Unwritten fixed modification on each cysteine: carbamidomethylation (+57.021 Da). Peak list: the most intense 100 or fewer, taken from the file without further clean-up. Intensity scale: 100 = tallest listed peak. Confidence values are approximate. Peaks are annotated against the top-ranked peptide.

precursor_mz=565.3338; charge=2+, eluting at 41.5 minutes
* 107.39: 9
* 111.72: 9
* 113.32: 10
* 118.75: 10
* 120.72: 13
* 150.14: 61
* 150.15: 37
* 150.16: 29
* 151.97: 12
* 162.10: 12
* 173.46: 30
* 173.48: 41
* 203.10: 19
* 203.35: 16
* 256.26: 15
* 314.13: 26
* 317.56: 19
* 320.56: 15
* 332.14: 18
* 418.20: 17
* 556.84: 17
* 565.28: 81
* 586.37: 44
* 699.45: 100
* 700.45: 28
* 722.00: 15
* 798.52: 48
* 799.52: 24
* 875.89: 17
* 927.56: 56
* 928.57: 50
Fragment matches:
y5+: 586.37
y6+: 699.45
y7+: 798.52
y8+: 927.56
b2+: 203.10
b3+: 332.14
b3-H2O+: 314.13
y6+ iso1: 700.45
y7+ iso1: 799.52
y8+ iso1: 928.57
ID: TTEVIANIIR
Assignment confidence: fairly high
Calculated monoisotopic mass: 1128.6503 Da
Mass error: +2.5 ppm
Matched intensity: 46%
Cleavages seen: 4 of 9
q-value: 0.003
Protein: ATP-dependent 6-phosphofructokinase (pfk1, B6JW37)
Position in protein: 824-833
Organism: Schizosaccharomyces japonicus
Precursor neutral mass: 1128.653 Da
Residues whose order the peaks leave open: A6-R10

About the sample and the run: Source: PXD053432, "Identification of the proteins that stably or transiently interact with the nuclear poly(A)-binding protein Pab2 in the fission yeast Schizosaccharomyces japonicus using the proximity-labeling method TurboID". Source species: Schizosaccharomyces japonicus. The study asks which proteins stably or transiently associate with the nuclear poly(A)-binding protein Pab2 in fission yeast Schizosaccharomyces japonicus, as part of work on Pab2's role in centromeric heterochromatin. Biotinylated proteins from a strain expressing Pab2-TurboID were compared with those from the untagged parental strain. Conditions of this sample: material: vegetative cells; genotype: parental strain (untagged); treatment: no bait (parental control); extract: streptavidin enrichment of biotinylated proteins. Peptides were generated by digestion with trypsin. Fragmentation: HCD; instrument: Orbitrap Fusion.